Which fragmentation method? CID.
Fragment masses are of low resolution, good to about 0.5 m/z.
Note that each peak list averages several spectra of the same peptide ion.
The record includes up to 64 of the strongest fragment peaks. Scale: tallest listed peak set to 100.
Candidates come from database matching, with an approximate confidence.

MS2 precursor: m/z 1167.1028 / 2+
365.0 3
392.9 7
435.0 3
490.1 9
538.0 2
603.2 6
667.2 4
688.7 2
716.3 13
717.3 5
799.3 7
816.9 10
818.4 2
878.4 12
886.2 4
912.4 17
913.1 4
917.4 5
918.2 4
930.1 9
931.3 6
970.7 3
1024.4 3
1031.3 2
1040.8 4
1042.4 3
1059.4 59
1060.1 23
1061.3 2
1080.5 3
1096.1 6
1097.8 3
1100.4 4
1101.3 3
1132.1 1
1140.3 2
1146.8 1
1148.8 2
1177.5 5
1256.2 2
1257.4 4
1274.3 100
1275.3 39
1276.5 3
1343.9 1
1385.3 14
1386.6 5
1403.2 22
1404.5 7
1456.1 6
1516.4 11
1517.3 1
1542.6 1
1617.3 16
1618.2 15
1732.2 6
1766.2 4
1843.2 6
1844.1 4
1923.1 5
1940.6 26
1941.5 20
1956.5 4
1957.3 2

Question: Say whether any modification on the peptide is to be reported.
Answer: No modification to report.

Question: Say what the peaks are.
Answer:
mz,ion
365.0,a4+
392.9,b4+
490.1,y4+ or b5+
603.2,b6+
716.3,b7+
717.3,b7+ iso1
799.3,b8-H2O+
878.4,y8+
912.4,b9-H2O+
930.1,b9+
970.7,y18++
1031.3,a10+
1042.4,b10-NH3+
1059.4,b10+
1096.1,y20++
1177.5,y11+
1257.4,y12-NH3+
1274.3,y12+
1275.3,y12+ iso1
1385.3,y13-H2O+
1403.2,y13+
1516.4,y14+
1517.3,y14+ iso1
1542.6,b15+
1617.3,y15+
1618.2,y15+ iso1
1940.6,y18+
1941.5,y18+ iso1

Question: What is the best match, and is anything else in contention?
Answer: AAHLPLLTIEPPSDSSVDLSDR (very high)

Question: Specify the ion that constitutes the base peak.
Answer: m/z 1274.3 is assigned as y12+, that is, the last 12 residues (PPSDSSVDLSDR), charge 1+.